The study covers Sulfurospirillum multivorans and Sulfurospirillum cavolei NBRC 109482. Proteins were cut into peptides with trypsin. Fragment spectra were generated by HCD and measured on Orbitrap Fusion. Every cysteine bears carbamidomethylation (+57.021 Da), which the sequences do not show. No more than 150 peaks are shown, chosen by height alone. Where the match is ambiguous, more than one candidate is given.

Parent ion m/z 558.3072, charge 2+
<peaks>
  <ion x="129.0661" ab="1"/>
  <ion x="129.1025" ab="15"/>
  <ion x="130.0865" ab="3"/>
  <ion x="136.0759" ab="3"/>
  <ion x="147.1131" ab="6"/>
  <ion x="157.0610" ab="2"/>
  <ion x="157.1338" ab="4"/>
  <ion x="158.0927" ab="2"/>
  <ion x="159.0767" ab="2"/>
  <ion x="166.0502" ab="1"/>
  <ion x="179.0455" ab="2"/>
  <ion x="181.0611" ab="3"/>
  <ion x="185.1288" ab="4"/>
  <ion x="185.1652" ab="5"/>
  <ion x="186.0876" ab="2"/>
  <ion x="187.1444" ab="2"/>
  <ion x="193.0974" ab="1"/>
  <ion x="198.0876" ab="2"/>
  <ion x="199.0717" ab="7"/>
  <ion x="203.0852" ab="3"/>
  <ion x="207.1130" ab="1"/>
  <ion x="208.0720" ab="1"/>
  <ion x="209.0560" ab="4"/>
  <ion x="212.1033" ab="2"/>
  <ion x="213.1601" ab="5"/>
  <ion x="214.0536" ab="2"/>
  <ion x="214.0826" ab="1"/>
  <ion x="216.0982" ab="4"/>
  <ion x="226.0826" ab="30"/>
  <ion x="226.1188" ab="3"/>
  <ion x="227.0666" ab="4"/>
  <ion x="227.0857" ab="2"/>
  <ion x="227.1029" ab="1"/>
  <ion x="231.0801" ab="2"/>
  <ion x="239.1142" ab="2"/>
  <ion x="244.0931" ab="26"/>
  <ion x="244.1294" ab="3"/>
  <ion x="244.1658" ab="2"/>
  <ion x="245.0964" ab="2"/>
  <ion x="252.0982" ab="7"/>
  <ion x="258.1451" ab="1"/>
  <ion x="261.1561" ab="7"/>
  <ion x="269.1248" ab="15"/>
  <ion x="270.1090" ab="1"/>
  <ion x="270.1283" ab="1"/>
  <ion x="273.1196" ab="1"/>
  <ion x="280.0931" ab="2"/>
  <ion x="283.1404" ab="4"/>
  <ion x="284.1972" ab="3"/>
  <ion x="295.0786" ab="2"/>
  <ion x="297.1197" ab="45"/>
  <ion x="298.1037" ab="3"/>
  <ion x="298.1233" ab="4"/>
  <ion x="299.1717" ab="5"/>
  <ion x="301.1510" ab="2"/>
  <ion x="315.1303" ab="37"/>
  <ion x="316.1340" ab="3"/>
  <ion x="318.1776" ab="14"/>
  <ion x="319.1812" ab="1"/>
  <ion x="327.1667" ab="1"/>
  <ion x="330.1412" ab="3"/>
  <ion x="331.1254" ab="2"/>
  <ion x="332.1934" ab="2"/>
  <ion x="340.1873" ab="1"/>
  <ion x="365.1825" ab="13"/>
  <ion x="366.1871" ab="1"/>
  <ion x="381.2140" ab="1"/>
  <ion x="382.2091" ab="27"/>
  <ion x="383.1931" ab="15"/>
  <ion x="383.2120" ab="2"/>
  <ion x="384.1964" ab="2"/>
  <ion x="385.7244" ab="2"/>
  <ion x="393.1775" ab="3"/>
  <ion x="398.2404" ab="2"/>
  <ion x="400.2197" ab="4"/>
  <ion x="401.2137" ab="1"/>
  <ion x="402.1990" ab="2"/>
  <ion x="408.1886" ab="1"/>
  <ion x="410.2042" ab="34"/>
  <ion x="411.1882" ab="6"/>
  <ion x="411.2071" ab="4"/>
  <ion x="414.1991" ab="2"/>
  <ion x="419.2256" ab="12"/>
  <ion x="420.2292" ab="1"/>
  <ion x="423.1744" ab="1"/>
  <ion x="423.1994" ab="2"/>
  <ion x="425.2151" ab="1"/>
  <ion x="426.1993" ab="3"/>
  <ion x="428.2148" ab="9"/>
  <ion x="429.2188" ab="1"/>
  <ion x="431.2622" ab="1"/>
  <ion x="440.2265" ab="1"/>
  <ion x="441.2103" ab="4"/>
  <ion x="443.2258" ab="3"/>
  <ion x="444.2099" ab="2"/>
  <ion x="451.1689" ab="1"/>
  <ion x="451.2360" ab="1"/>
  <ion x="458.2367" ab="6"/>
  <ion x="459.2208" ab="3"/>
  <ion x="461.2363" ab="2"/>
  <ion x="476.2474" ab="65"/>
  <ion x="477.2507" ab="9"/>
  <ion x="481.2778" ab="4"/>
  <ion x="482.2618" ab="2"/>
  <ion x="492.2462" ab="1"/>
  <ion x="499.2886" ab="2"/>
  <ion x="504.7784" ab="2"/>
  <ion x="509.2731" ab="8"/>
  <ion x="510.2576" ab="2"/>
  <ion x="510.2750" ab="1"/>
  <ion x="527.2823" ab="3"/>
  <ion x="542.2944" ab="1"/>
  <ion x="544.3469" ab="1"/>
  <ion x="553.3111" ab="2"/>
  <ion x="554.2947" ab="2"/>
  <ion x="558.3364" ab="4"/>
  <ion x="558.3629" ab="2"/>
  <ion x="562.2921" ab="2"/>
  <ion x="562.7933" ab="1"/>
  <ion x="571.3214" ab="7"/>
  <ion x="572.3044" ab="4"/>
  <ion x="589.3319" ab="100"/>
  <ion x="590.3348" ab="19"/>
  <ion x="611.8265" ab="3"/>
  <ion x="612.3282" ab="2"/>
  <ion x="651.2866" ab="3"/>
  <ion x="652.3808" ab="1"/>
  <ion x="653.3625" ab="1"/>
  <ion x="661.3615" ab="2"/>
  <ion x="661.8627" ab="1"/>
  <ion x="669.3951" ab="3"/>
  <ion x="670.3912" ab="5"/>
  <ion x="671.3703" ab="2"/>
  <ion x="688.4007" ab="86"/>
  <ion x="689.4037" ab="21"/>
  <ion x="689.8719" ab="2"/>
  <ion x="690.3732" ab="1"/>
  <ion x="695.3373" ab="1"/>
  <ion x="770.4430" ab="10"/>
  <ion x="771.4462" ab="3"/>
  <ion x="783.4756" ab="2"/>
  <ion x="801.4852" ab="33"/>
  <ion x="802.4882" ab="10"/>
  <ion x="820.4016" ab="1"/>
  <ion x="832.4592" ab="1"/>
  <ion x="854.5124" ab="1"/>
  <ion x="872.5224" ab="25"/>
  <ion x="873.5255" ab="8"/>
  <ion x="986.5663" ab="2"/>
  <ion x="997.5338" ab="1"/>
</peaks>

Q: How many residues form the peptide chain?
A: Residue count: 11.

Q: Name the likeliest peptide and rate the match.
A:
1) ENALVLGTGNK (confidence 99%)

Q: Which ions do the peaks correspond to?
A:
147.1131 → y1
261.1561 → y2
318.1776 → y3
419.2256 → y4
476.2474 → y5
589.3319 → y6
688.4007 → y7
801.4852 → y8
872.5224 → y9
986.5663 → y10
244.0931 → b2
315.1303 → b3
428.2148 → b4
527.2823 → b5
129.1025 → y1-H2O
130.0865 → y1-NH3
244.1294 → y2-NH3
301.1510 → y3-NH3
401.2137 → y4-H2O
402.1990 → y4-NH3
458.2367 → y5-H2O
459.2208 → y5-NH3
571.3214 → y6-H2O
572.3044 → y6-NH3
670.3912 → y7-H2O
671.3703 → y7-NH3
783.4756 → y8-H2O
854.5124 → y9-H2O
226.0826 → b2-H2O
227.0666 → b2-NH3
297.1197 → b3-H2O
298.1037 → b3-NH3
410.2042 → b4-H2O
411.1882 → b4-NH3
509.2731 → b5-H2O
510.2576 → b5-NH3
216.0982 → a2
400.2197 → a4
499.2886 → a5
157.1338 → internal AL-CO
158.0927 → internal NA-CO
159.0767 → internal GT
185.1288 → internal AL
185.1652 → internal LV-CO
186.0876 → internal NA
213.1601 → internal LV
273.1196 → internal TGN
284.1972 → internal ALV
299.1717 → internal NAL
330.1412 → internal GTGN
398.2404 → internal NALV
227.0857 → b2-H2O iso1
245.0964 → b2 iso1
298.1233 → b3-H2O iso1
316.1340 → b3 iso1
319.1812 → y3 iso1
411.2071 → b4-H2O iso1
420.2292 → y4 iso1
429.2188 → b4 iso1
477.2507 → y5 iso1
510.2750 → b5-H2O iso1
590.3348 → y6 iso1
689.4037 → y7 iso1
802.4882 → y8 iso1
873.5255 → y9 iso1

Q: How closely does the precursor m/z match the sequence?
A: Expected m/z 558.3064; deviation +1.4 ppm.

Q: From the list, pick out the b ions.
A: b2, b3, b4 and b5.